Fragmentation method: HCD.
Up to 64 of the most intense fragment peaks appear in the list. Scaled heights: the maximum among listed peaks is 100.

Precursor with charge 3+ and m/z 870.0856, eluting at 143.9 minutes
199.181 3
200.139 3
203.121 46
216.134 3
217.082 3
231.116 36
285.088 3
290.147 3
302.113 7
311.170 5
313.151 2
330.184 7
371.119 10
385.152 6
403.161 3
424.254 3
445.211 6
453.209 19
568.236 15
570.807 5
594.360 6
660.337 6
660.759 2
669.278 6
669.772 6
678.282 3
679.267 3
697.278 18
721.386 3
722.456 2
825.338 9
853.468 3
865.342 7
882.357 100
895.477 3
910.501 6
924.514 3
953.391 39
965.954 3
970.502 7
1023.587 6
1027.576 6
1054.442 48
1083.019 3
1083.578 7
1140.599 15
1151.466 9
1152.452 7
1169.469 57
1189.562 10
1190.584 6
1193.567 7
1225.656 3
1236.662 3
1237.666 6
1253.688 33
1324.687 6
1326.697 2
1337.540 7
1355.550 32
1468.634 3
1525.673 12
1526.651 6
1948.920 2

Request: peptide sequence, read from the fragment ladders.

The precursor's neutral mass is 2607.235 Da, given m/z 870.0856 and charge 3+.

y fragments, read from the C-terminus, starting with one water and one proton (19.018):
y2 290.147: +271.129 = tentatively D + R, order unknown
y3 453.209: +163.062 = Y
y4 568.236: +115.027 = D
y5 697.278: +129.042 = E
y6 825.338: +128.060 = Q
y7 882.357: +57.019 = G
y8 953.391: +71.034 = A
y9 1054.442: +101.051 = T
y10 1169.469: +115.027 = D
y11 1355.550: +186.081 = W
y12 1468.634: +113.084 = L/I
y? 1948.920: +480.286 = residues not identified by this step
Delta (MH+ - last y): 659.32 = residues not identified by this step

b ladder (N-terminus first), start = proton (1.007):
b2 231.116: +230.109 = tentatively E + T, or M + V, order unknown
b3 330.184: +99.068 = V
b4 445.211: +115.027 = D
b6 660.337: +215.126 = tentatively K + S, order unknown
b? 970.502: +310.165 = residues not identified by this step
b? 1083.578: +113.076 = L/I
b? 1140.599: +57.021 = G
b? 1253.688: +113.089 = L/I

So far the sequence reads (230.109 Da)VD(215.126 Da)(310.165 Da)LGLWDTAGQEDY(271.129 Da), with masses in place of the unread parts. Leu and Ile weigh the same, so both are written L.

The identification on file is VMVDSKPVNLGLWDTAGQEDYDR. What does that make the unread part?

Gap 230.109 -> VM (230.109)
Gap 215.126 -> SK (215.127)
Gap 310.165 -> PVN (310.164)
Gap 271.129 -> DR (271.128)
The peptide's calculated mass is 2607.228 Da.

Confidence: 0.99
What each peak is: {"a2": 203.12, "SK internal": 216.13, "DT internal": 217.08, "b2": 231.12, "y2": 290.15, "WD internal": 302.11, "PVN internal": 311.17, "b3": 330.18, "WDT-H2O internal": 385.15, "WDT internal": 403.16, "PVNL internal": 424.25, "b4": 445.21, "y3": 453.21, "y4": 568.24, "b11^2+": 570.81, "PVNLGL internal": 594.36, "b6": 660.34, "y11-H2O^2+": 669.28, "y11-NH3^2+": 669.77, "y11^2+": 678.28, "y5-H2O": 679.27, "y5": 697.28, "y6": 825.34, "y7": 882.36, "y8": 953.39, "y17-H2O^2+": 965.95, "b9": 970.50, "y9": 1054.44, "b10": 1083.58, "b11": 1140.60, "y10-H2O": 1151.47, "y10-NH3": 1152.45, "y10": 1169.47, "y21^2+": 1189.56, "b12-NH3": 1236.66, "b12": 1253.69, "y11-H2O": 1337.54, "y11": 1355.55, "y12": 1468.63, "y17": 1948.92}